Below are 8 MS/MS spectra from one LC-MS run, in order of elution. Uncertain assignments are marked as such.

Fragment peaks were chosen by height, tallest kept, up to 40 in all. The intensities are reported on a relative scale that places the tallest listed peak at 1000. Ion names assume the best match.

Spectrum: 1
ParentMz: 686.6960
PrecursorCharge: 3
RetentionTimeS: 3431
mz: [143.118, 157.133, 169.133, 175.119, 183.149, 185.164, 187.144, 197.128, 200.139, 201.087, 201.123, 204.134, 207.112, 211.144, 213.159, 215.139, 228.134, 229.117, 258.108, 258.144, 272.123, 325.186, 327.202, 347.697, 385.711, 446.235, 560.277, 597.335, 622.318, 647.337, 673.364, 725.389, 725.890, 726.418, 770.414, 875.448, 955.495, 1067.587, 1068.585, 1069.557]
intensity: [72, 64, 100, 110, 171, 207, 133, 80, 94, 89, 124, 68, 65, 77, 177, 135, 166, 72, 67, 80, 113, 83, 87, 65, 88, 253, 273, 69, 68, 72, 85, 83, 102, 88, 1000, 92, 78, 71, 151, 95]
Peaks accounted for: y1 +R = 175.119, y4 +PSS = 446.235, y5 +N = 560.277, y6 +I = 673.364, y7 +P = 770.414, y7(2+) = 385.711, y9 +GQ = 955.495, b2 +VL = 213.159, b6 = 647.337, b8 +LD = 875.448, a2 = 185.164, int PI-28 = 183.149, int IN-28 = 200.139, int AE = 201.087, int LD-28 = 201.123, int PI = 211.144, int IN = 228.134, int LD = 229.117, int AEA = 272.123, int PIN = 325.186
Putative peptide: VLAEAYLDINGQPINPSSR at M+1 - secure

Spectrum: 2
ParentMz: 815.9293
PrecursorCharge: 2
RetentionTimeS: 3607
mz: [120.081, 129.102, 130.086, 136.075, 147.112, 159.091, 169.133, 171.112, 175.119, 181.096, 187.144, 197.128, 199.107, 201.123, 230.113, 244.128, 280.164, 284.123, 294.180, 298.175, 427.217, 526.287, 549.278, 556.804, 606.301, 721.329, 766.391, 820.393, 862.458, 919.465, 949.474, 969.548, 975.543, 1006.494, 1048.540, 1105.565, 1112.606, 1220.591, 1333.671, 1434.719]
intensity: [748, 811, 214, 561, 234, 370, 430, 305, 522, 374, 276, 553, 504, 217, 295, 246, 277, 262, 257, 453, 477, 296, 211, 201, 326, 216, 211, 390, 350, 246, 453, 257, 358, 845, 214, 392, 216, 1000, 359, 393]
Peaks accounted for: y1 +R = 175.119, y4 +LTC(cam) = 549.278, y5 +D(cam) = 721.329, y6 +V = 820.393, y7 +V = 919.465, y8 +S = 1006.494, y9 +V = 1105.565, y10 +D = 1220.591, y11 +I = 1333.671, y12 +T = 1434.719, y13(2+) +P = 766.391, b2 +VP = 197.128, b3 +T = 298.175, b5 +ID = 526.287, b3-18 = 280.164, a2 = 169.133, int PT-28 = 171.112, int PT-18 = 181.096, int PT = 199.107, int PTID = 427.217
Putative peptide: VPTIDVSVVD(cam)LTC(cam)R - favoured

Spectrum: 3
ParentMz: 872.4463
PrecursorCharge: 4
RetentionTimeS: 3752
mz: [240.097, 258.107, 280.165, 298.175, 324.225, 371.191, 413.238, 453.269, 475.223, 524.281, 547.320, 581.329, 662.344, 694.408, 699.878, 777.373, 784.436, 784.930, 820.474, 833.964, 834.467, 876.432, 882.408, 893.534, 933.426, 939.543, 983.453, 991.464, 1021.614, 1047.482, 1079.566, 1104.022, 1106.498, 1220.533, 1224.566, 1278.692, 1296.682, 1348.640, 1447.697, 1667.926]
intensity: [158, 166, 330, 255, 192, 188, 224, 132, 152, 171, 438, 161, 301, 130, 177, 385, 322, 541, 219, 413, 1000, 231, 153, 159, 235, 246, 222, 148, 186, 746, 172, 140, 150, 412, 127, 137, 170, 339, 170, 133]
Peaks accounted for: y5 = 547.320, y6 +D = 662.344, y7 +D = 777.373, y8 +V = 876.432, y9 +D = 991.464, y10 +D = 1106.498, y11 +N = 1220.533, y12 +K = 1348.640, y13 +V = 1447.697, y16(2+) +SND = 882.408, y18(2+) +TT = 983.453, y20(2+) +GA = 1047.482, y21(2+) +L = 1104.022, b8 = 893.534, b9 +Q = 1021.614, b11 +QE = 1278.692, b3-17 = 280.165, int EQ-18 = 240.097, int EQ = 258.107, int LEQ = 371.191, int PLLE = 453.269, int PLLEQ = 581.329, int PLLEQL = 694.408
Putative peptide: AKPLLEQLQQELGATTSNDVKNDDVDDTTLGR at M+2 - probable

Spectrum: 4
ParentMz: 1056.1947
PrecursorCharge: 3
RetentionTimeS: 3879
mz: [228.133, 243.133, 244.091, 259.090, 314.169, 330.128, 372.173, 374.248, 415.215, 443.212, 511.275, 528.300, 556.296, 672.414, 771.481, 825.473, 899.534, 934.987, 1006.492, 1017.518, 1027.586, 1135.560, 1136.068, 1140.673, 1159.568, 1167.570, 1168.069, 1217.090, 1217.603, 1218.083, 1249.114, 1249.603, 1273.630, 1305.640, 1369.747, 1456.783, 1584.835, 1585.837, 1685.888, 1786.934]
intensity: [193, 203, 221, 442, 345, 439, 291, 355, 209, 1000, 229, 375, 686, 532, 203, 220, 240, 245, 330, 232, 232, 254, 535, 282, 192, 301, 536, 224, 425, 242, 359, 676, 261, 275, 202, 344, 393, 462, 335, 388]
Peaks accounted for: y3 +AKR = 374.248, y6 +ANI = 672.414, y7 +V = 771.481, y8 +Q = 899.534, y9 +Q = 1027.586, y10 +I = 1140.673, y12 +ND = 1369.747, y13 +S = 1456.783, y15 +GA = 1584.835, y16 +T = 1685.888, y17 +T = 1786.934, y22(2+) = 1167.570, y23(2+) +Y = 1249.114, y24(2+) +I = 1305.640, b3 +LAE = 314.169, b4 +E = 443.212, b5 +I = 556.296, y18-17(2+) = 934.987, a4 = 415.215, a5 = 528.300, int QV = 228.133, int EI = 243.133, int EE = 259.090, int AEE = 330.128, int EEI = 372.173, y22(2+) 13C = 1168.069, y15 13C = 1585.837
Putative peptide: LAEEIIYGEDM(ox)VTTGASNDIQQVANIAKR at M+1 - secure

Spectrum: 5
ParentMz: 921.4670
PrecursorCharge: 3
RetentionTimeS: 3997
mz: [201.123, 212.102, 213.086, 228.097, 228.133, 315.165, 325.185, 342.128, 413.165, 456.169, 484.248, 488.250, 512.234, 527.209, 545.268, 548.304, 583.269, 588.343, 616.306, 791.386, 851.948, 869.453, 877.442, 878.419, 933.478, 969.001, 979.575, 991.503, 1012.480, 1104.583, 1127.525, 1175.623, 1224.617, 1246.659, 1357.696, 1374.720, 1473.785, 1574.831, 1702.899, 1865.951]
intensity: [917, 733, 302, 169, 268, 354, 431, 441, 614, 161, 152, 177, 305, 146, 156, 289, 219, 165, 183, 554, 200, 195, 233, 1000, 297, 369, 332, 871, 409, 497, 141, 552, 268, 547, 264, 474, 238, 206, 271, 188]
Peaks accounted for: y4 = 548.304, y7 +GAD = 791.386, y8 +S = 878.419, y9 +L = 991.503, y10 +I = 1104.583, y11 +A = 1175.623, y12 +A = 1246.659, y13 +Q = 1374.720, y14 +V = 1473.785, y15 +T = 1574.831, y17 +GA = 1702.899, y17(2+) = 851.948, y18 +Y = 1865.951, y18(2+) = 933.478, y19(2+) +A = 969.001, y24(2+) = 1224.617, b2 +SI = 201.123, b3 +N = 315.165, y13-17 = 1357.696, int NP = 212.102, int PD = 213.086, int IN = 228.133, int INP = 325.185, int PDE = 342.128, int PDEA = 413.165, int NPDE = 456.169, int PDEAV = 512.234, int PDEAVA = 583.269
Putative peptide: SINPDEAVAYGATVQAAILSGADKSE(cam)K - uncertain; SINPDEAVAYGATVQAAILSGADK(cam)SEK - outside chance
Positional isomers that this scan does not fully resolve.

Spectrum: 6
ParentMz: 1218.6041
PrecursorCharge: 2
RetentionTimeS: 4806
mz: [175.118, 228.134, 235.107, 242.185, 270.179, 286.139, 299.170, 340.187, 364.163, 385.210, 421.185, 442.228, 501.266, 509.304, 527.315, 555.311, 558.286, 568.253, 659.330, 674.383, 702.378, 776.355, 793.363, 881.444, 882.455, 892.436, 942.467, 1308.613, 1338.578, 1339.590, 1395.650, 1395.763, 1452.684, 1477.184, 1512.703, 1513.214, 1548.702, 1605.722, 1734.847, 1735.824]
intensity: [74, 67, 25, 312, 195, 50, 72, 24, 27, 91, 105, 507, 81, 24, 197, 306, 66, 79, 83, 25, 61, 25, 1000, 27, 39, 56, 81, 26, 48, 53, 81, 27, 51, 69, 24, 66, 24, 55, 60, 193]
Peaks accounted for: y3 +C(cam)GK = 364.163, y4 +G = 421.185, y5 +F = 568.253, y8 +PGA = 793.363, y9 +V = 892.436, y14 = 1338.578, b2 +(cam)-VI = 270.179, b3 +D = 385.210, b4 +G = 442.228, b5 +L = 555.311, b6 +F = 702.378, a2 = 242.185, a5 = 527.315, a6 = 674.383, int LGG = 228.134, int IDG = 286.139, y14 13C = 1339.590
Putative peptide: (cam)-VIDGLFPSVLGGTC(cam)AVPGAFGC(cam)GK - uncertain

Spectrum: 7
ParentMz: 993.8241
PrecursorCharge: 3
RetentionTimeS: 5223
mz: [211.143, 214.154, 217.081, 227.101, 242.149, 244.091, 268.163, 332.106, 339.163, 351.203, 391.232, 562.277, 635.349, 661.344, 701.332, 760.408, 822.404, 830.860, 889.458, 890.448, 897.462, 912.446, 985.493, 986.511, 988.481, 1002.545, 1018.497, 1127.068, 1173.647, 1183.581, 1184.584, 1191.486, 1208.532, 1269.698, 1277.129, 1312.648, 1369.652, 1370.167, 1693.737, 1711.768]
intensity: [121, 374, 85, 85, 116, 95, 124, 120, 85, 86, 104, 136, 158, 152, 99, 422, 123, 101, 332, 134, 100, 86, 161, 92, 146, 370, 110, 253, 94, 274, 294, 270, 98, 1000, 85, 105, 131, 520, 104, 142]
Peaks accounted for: y4 = 562.277, y5 +V = 661.344, y6 +V = 760.408, y7 +E = 889.458, y8 +L = 1002.545, y11 +PGL = 1269.698, y11(2+) = 635.349, y15(2+) = 897.462, y20(2+) = 1183.581, y23(2+) +DAW = 1369.652, b2 +QI = 242.149, b3-18 = 339.163, b14-17 = 1693.737, a2 = 214.154, int LP = 211.143, int TD = 217.081, int PGL = 268.163
Putative peptide: QIDAWNTDELPIYEPGLLEVVQVC(cam)R with a sodium ion in place of a proton (+21.982 Da) (unlocalised) - uncertain

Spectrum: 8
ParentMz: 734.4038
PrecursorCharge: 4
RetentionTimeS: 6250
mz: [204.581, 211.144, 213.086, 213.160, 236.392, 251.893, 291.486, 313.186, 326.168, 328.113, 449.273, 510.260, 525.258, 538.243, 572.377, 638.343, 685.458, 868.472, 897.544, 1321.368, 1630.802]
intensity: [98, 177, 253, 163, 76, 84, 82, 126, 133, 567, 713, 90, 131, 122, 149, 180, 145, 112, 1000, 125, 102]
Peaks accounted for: y5 = 572.377, y6 +I = 685.458, y8 +PD = 897.544, y8(2+) = 449.273, b2 +VL = 213.160, int PL = 211.144, int PD = 213.086, int IAQ = 313.186, int PDD = 328.113
Putative peptide: VLLSIC(cam)SLLTDANPDDPLVPDIAQLLK at M+1 - uncertain

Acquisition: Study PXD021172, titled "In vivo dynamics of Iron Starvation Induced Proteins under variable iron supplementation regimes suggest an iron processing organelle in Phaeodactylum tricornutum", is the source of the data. The analysed material came from Phaeodactylum tricornutum. Recorded for this sample: material: cells. For digestion, trypsin was used. The data come from Q Exactive Plus.